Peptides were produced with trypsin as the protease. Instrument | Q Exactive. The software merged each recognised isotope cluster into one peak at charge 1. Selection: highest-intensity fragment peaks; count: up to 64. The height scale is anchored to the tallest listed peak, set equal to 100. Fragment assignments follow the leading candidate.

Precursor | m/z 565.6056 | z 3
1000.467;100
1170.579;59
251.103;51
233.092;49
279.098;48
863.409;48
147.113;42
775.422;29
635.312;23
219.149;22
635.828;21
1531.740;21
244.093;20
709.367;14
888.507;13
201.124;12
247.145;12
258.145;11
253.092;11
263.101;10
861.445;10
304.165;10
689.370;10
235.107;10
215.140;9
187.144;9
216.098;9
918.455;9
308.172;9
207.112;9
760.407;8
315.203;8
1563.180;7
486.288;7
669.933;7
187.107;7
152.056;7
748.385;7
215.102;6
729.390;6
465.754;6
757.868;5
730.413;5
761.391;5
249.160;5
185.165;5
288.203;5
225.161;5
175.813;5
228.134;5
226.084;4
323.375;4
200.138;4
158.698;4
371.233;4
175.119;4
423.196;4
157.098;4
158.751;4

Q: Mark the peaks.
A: 147.113: y1 +K; 748.385: y7; 863.409: y8 +D; 1000.467: y9 +H; 1170.579: y11 +GI; 1531.740: y14 +DFV; 279.098: b2 +YD; 258.145: y2-H2O; 757.868: y14-NH3++; 251.103: a2; 157.098: int(VG); 201.124: int(IS); 219.149: int(FV-CO); 235.107: int(DF-CO); 247.145: int(FV); 253.092: int(HD); 263.101: int(DF); 304.165: int(FVG); 308.172: int(GIH)

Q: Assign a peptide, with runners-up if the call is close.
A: YDFVGIHDISSNAEK 99%

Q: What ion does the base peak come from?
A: The ion y9 accounts for m/z 1000.467: the last 9 residues (HDISSNAEK), charge 1+.

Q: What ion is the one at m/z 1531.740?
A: m/z 1531.740 corresponds to y14, i.e. the last 14 residues (DFVGIHDISSNAEK), charge 1+.